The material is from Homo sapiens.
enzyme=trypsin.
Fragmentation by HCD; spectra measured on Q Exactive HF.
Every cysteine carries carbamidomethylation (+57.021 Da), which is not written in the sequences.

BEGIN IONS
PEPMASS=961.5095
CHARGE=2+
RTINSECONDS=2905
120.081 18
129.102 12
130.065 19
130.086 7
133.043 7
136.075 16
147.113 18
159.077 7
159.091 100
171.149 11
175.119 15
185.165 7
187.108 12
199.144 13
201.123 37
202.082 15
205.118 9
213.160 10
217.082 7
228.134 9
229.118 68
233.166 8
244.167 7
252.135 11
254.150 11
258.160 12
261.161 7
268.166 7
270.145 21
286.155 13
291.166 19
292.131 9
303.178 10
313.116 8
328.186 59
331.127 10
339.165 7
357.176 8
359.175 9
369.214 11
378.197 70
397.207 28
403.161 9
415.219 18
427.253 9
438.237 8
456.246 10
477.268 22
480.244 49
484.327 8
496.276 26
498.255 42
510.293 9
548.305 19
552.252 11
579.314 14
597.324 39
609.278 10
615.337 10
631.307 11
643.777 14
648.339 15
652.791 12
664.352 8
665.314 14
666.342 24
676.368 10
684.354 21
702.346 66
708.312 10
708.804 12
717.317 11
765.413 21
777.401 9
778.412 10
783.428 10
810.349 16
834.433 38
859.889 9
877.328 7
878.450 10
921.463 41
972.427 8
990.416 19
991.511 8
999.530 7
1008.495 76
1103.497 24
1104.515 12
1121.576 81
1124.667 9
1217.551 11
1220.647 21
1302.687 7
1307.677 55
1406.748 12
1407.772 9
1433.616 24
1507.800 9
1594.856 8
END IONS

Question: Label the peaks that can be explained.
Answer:
y1 +K	147.113
y3 +GS	291.166
y4 +S	378.197
y5 +V	477.268
y6 +A	548.305
y7 +Q	676.368
y8 +T	777.401
y9 +G	834.433
y10 +S	921.463
y11 +S	1008.495
y12 +L	1121.576
y13 +V	1220.647
y14 +S	1307.677
y15 +V	1406.748
y16 +T	1507.800
b2 +DI	229.118
b3 +V	328.186
b4 +S	415.219
b6 +TV	615.337
y1-H2O	129.102
y1-NH3	130.086
b4-H2O	397.207
b5-H2O	498.255
b6-H2O	597.324
b7-H2O	684.354
b8-H2O	783.428
a2	201.123
int(GT)	159.077
int(IV-CO)	185.165
int(VS)	187.108
int(IV)	213.160

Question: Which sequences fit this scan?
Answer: DIVSTVSVLSSGTQAVSGSK
Posterior probability: 99%
Alternatives: none close